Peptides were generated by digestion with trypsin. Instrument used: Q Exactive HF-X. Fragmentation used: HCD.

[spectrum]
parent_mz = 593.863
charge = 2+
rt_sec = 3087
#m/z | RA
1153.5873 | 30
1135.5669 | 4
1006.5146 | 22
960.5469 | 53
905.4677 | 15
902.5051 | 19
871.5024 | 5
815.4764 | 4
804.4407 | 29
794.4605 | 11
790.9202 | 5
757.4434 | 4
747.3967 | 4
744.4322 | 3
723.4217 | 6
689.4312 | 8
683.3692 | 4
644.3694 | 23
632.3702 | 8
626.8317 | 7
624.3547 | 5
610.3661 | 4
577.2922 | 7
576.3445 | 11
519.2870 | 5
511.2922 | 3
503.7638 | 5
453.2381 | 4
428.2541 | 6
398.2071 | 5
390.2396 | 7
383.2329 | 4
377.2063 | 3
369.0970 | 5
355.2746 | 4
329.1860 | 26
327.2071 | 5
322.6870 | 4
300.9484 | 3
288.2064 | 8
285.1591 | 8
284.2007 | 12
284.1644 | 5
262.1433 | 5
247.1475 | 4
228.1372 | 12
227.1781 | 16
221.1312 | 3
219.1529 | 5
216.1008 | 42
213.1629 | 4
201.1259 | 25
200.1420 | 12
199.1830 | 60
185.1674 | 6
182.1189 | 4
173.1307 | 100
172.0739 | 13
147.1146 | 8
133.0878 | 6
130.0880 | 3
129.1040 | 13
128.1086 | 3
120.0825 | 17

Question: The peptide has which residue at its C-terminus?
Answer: K, that is, lysine.

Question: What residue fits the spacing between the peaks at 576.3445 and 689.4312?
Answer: Between the peaks lies a gap of 113.0867, matching leucine or isoleucine (L/I), for which the residue mass is 113.0841.

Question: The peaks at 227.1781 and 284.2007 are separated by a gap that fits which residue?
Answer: The difference is 57.0226, which corresponds to glycine (G), residue mass 57.0215.

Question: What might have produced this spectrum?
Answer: LIGVDLGGTTIK
Confidence: 0.99
Other candidates: none

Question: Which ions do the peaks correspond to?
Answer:
199.1830,a2+
960.5469,y10+
216.1008,internal GGT
329.1860,internal LGGT
227.1781,b2+
129.1040,y1-H2O+
228.1372,internal LGG
284.2007,b3+
576.3445,y6+
689.4312,y7+
147.1146,y1+
130.0880,y1-NH3+
Further peaks fit a co-eluting peptide: KGVNAPGVAINLPGITEK (3+), giving y3+ 377.2063, b7+ 624.3547, y6+ 644.3694, b8+ 723.4217, b9+ 794.4605, y8+ 871.5024